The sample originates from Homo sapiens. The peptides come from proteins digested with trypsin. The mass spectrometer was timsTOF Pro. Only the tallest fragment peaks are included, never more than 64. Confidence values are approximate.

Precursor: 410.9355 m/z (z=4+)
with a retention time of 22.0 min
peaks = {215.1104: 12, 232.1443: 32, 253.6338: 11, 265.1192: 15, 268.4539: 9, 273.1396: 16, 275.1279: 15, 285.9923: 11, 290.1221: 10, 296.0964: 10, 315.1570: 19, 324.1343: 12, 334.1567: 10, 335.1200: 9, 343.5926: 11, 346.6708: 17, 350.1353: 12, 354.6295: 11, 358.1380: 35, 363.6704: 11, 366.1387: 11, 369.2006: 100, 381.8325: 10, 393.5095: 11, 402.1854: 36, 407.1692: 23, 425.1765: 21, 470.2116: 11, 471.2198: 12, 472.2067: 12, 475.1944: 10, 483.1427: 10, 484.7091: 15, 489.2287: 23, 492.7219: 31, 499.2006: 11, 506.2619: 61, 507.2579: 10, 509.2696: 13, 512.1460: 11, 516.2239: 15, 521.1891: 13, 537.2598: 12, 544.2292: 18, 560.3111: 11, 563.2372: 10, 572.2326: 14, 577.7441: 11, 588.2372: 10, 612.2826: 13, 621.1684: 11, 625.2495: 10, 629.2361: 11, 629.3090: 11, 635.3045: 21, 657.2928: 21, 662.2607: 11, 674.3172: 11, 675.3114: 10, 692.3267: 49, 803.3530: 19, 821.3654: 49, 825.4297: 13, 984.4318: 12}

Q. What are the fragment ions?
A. 232.1443 (y2); 369.2006 (y3); 506.2619 (y4); 253.6338 (y4²⁺); 635.3045 (y5); 692.3267 (y6); 346.6708 (y6²⁺); 821.3654 (y7); 984.4318 (y8); 492.7219 (y8²⁺); 471.2198 (b4); 657.2928 (b5); 215.1104 (y2-NH3); 489.2287 (y4-NH3); 674.3172 (y6-H2O); 675.3114 (y6-NH3); 803.3530 (y7-H2O); 402.1854 (y7-H2O²⁺); 629.3090 (a5); 275.1279 (int HH); 324.1343 (int GEH); 350.1353 (int YEG); 358.1380 (int DQN)

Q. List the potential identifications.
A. IDQNWYEGEHHGR
Est. probability: 99%
Other contenders: nothing close